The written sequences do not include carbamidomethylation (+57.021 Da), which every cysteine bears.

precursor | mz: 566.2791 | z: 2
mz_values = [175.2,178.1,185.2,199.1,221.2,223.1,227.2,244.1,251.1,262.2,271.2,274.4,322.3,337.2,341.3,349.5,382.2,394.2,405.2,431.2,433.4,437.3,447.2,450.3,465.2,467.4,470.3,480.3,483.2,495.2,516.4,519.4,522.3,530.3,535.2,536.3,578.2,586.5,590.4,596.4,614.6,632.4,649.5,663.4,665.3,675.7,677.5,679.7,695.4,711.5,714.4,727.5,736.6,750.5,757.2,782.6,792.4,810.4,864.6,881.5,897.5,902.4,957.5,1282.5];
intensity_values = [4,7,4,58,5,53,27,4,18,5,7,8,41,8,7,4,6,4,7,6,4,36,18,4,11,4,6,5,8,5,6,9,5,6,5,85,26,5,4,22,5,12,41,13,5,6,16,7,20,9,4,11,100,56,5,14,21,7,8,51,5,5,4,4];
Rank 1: SYMTLVDFR
Est. probability: 90%
Modifications: none | Formula: C51H78N12O15S | Calculated mass: 1130.5430 Da | Intensity explained: 56% | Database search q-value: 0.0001 | Residues the ladder does not order: S1-Y2
Peak annotations: 175.2: y1; 223.1: a2; 251.1: b2; 322.3: y2; 382.2: b3; 437.3: y3; 465.2: b4-H2O; 483.2: b4; 519.4: y4-NH3; 536.3: y4; 578.2: b5-H2O; 596.4: b5; 632.4: y5-NH3; 649.5: y5; 677.5: b6-H2O; 695.4: b6; 750.5: y6; 792.4: b7-H2O; 810.4: b7; 864.6: y7-NH3; 881.5: y7; 957.5: b8

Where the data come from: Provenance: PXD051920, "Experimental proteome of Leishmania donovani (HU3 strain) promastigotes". The origin of the sample is Leishmania donovani. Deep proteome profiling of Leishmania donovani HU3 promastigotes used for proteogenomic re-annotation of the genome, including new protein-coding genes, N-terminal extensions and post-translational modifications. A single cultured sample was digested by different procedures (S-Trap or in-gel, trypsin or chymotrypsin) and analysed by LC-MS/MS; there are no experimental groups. Experimental condition: strain: HU3; material: promastigote cells; time: mid-logarithmic growth phase; medium: RPMI with 10% fetal bovine serum and hemin. The proteins had been digested by trypsin. The instrument in this experiment was LTQ Orbitrap Velos. MS2 resolution: low (0.5 m/z tolerance).